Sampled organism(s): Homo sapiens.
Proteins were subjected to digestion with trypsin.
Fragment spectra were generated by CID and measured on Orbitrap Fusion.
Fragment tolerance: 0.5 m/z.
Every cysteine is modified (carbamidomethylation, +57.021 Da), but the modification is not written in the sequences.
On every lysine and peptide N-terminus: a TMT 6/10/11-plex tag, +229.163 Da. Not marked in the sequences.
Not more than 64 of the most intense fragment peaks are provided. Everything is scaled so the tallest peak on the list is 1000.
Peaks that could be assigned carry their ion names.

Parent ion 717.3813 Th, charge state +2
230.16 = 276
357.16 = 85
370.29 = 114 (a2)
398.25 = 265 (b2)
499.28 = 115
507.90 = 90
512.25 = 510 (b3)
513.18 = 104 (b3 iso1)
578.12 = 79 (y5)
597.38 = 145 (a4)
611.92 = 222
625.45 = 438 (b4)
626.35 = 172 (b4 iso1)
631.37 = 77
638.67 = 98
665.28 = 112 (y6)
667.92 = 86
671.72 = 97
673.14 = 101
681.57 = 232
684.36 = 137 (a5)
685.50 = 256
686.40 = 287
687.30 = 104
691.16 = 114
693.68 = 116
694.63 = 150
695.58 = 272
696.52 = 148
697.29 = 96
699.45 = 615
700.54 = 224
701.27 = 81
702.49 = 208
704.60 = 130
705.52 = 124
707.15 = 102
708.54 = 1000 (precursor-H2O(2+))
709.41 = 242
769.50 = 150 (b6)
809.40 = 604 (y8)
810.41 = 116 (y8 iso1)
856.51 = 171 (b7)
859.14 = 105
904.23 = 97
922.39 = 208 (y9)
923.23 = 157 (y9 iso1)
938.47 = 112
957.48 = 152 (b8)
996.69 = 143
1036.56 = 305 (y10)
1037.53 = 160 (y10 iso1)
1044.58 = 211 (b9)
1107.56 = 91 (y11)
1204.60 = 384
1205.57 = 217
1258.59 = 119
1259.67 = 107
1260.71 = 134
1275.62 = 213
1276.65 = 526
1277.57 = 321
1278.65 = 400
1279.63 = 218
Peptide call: PANISGSTSSQR
Conf.: 0.99
Modifications: only the fixed ones
Molecular formula: C55[13C]4H101N18[15N]O22
Explained intensity: 41%
Backbone bonds with an ion: 8 of 11
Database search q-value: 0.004
Protein's organism: Homo sapiens
Measured neutral mass: 1432.748 Da